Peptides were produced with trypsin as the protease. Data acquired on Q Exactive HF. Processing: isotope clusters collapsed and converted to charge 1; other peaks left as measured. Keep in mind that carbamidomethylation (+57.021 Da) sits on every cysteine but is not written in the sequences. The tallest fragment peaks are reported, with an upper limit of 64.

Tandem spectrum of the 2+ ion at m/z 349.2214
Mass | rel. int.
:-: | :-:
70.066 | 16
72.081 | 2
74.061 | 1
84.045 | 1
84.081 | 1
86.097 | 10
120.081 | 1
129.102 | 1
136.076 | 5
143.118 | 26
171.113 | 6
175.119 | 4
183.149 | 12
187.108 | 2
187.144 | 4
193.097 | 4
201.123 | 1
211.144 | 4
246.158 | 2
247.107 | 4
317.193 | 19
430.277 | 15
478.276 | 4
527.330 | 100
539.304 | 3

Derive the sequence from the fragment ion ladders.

Neutral mass 696.428 Da (precursor m/z 349.2214, 2+).

y series, reading in from the C-terminus, initial value water plus a proton (19.018):
y1 175.119: +156.101 = R
y2 246.158: +71.039 = A
y3 317.193: +71.035 = A
y4 430.277: +113.084 = L/I
y5 527.330: +97.053 = P
Gap from the last y ion to MH+: 170.11 = a gap consistent with A + V, or G + L/I

Together the steps give <170.11>PLAAR, with each open stretch written as its mass. Read L as L or I.

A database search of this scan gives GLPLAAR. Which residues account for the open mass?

Gap 170.11 -> GL (170.106)
The peptide's calculated mass is 696.428 Da.

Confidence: 98%
Identified fragments:
175.119	y1
246.158	y2
317.193	y3
430.277	y4
527.330	y5
171.113	b2
143.118	a2
183.149	int LP-CO
211.144	int LP
70.066	immonium P
86.097	immonium L/I